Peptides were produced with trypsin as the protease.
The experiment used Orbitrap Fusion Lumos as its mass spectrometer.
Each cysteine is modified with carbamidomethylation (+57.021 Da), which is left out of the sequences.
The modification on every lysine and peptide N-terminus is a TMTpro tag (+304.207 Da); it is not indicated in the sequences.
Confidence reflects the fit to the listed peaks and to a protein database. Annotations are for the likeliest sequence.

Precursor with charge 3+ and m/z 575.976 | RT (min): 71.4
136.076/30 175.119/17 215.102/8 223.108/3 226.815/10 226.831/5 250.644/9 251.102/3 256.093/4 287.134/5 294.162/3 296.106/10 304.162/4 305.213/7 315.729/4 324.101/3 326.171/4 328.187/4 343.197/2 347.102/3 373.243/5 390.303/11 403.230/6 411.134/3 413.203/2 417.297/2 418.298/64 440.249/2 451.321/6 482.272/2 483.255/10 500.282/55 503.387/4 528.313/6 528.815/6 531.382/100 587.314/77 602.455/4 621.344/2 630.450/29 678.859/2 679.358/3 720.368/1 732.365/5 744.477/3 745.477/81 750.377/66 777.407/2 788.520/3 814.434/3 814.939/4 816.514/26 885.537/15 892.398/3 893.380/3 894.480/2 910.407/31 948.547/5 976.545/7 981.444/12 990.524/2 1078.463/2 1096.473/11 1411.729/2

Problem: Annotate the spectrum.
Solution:
| m/z | ion |
|---|---|
| 136.076 | Imm-Y |
| 175.119 | y1 |
| 215.102 | int. VD |
| 223.108 | int. YS-CO |
| 250.644 | y4^2 |
| 251.102 | int. YS |
| 287.134 | y2-NH3 |
| 294.162 | y5^2 |
| 296.106 | int. CY-CO |
| 304.162 | y2 |
| 305.213 | tag ion |
| 324.101 | int. CY |
| 326.171 | int. PVE |
| 328.187 | int. LVD |
| 347.102 | int. DAC |
| 390.303 | a1 |
| 403.230 | y3 |
| 411.134 | int. CYS |
| 413.203 | int. SPVE |
| 418.298 | b1 |
| 482.272 | y4-H2O |
| 483.255 | y4-NH3 |
| 500.282 | y4 |
| 503.387 | a2 |
| 531.382 | b2 |
| 587.314 | y5 |
| 602.455 | a3 |
| 630.450 | b3 |
| 732.365 | y6-H2O |
| 745.477 | b4 |
| 750.377 | y6 |
| 788.520 | a5 |
| 816.514 | b5 |
| 892.398 | y7-H2O |
| 893.380 | y7-NH3 |
| 910.407 | y7 |
| 948.547 | a6 |
| 976.545 | b6 |
| 981.444 | y8 |
| 1078.463 | y9-H2O |
| 1096.473 | y9 |

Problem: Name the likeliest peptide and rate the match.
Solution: LLVDACYSPVER [very high]

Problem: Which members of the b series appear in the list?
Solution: b1, b2, b3, b4, b5 and b6.

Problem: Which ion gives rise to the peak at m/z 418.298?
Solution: The ion observed at m/z 418.298 is b1. It represents the first residue (L), charge 1+.